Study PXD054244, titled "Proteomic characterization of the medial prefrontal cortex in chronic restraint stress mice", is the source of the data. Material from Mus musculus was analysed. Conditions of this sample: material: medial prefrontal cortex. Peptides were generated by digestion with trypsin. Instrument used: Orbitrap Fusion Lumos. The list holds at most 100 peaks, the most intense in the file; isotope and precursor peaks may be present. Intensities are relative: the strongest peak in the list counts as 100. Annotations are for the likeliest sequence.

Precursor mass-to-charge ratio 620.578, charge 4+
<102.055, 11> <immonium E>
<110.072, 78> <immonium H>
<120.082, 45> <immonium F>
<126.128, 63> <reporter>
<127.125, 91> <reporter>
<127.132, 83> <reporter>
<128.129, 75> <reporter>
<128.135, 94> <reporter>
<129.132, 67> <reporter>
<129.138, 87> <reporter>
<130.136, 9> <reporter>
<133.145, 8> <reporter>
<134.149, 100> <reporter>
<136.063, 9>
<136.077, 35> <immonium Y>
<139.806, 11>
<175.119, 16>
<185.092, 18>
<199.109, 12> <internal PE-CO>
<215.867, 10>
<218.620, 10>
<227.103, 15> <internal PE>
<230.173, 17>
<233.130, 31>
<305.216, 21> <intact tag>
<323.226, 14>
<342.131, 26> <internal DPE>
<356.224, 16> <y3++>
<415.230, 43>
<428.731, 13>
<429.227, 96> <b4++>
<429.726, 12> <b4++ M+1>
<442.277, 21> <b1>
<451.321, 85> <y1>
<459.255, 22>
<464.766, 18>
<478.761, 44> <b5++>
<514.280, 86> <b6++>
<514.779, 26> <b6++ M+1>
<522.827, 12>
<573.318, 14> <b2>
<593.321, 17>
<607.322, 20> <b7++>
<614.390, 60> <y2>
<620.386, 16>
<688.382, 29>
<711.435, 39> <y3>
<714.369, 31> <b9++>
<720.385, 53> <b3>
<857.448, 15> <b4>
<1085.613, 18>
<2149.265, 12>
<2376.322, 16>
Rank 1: (tmtpro)-HMFHVAWVDPEDPYK(tmtpro)
Assignment confidence: 0.99
Mods: a TMTpro tag on the N-terminus and a TMTpro tag on K15; Elemental formula: C104[13C]14H169N23[15N]4O29S; Calculated monoisotopic mass: 2478.2651 Da; Explained intensity: 81%; Species: Mus musculus